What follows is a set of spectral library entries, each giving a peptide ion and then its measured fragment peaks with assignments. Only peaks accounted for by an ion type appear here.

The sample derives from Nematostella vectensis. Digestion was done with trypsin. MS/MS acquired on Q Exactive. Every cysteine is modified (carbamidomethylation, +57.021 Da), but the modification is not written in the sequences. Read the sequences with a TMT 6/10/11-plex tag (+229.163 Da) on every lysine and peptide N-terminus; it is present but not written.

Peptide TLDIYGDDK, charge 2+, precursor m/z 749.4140
136.075	593 imm(Y)
230.169	8847 cleaved tag
303.221	1137 a1+
331.216	3230 b1+
376.274	6650 y1+
416.305	500 a2+
444.300	1365 b2+
491.301	3657 y2+
541.317	277 b3-H2O+
559.326	9999 b3+
606.327	517 y3+
644.415	422 a4+
663.348	2333 y4+
672.410	2267 b4+
740.406	1072 precursor-H2O++
807.479	460 a5+
826.410	2849 y5+
835.472	1230 b5+
892.496	420 b6+
939.494	2920 y6+
1007.520	1870 b7+
1054.521	1290 y7+
1122.547	2008 b8+
1167.606	1006 y8+
Chance of being right: 99%

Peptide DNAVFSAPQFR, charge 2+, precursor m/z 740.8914
112.087	1044 imm(R-NH3)
120.081	2427 imm(F)
158.092	1342 y1-NH3+
175.118	6175 y1+
198.123	735 PQ-CO internal
226.118	4060 PQ internal
230.170	9999 cleaved tag
305.160	1545 y2-NH3+
322.186	642 y2+
373.186	808 PQF internal
431.246	997 a2+
459.239	2585 b2+
502.281	2088 a3+
513.244	1150 b3-NH3+
530.273	7019 b3+
547.298	2026 y4+
601.305	574 y5-NH3+
618.331	561 y5+
705.365	1379 y6+
776.411	2791 b5+
845.434	1229 b6-H2O+
852.434	3088 y7+
863.443	2746 b6+
906.484	806 a7+
916.468	1466 b7-H2O+
934.481	3392 b7+
951.500	1638 y8+
1022.539	1465 y9+
1136.579	4213 y10+
1159.583	592 b9+
Chance of being right: 99%

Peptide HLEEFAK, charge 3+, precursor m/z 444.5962
102.055	3459 imm(E)
110.071	441 imm(H)
120.081	8759 imm(F)
191.117	379 FA-CO internal
215.138	246 LE-CO internal
219.112	141 FA internal
224.159	168 y2++
230.169	3776 cleaved tag
231.097	202 EE-CO internal
241.081	388 EE-H2O internal
243.133	308 LE internal
249.122	400 EF-CO internal
259.092	433 EE internal
277.117	176 EF internal
339.233	1986 a1+
367.228	9999 b1+
372.175	121 LEE internal
376.274	5439 y1+
447.311	7070 y2+
452.316	367 a2+
480.311	3540 b2+
581.359	1561 a3+
594.379	2489 y3+
609.353	5073 b3+
705.410	508 y4-H2O+
710.400	895 a4+
720.385	513 b4-H2O+
723.421	1044 y4+
738.395	3681 b4+
834.453	153 y5-H2O+
852.461	164 y5+
885.461	170 b5+
Chance of being right: 99%

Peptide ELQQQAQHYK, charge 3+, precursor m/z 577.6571
101.071	5688 imm(Q)
102.055	320 imm(E)
110.071	9999 imm(H)
136.075	456 imm(Y)
200.102	467 QA internal
230.169	5029 cleaved tag
257.123	603 QQ internal
273.133	555 HY-CO internal
301.128	549 HY internal
331.216	550 a1+
359.211	2416 b1+
376.274	6352 y1+
444.300	489 a2+
472.295	3759 b2+
539.337	8695 y2+
572.357	886 a3+
600.353	7148 b3+
676.395	6845 y3+
700.416	646 a4+
711.383	443 b4-NH3+
728.411	4665 b4+
786.443	1089 y4-H2O+
804.452	751 y4+
828.475	350 a5+
839.440	508 b5-NH3+
856.469	2824 b5+
875.490	1203 y5+
910.482	309 b6-NH3+
927.505	2381 b6+
1027.566	359 a7+
1055.564	1367 b7+
1114.577	293 y7-NH3+
Chance of being right: 99%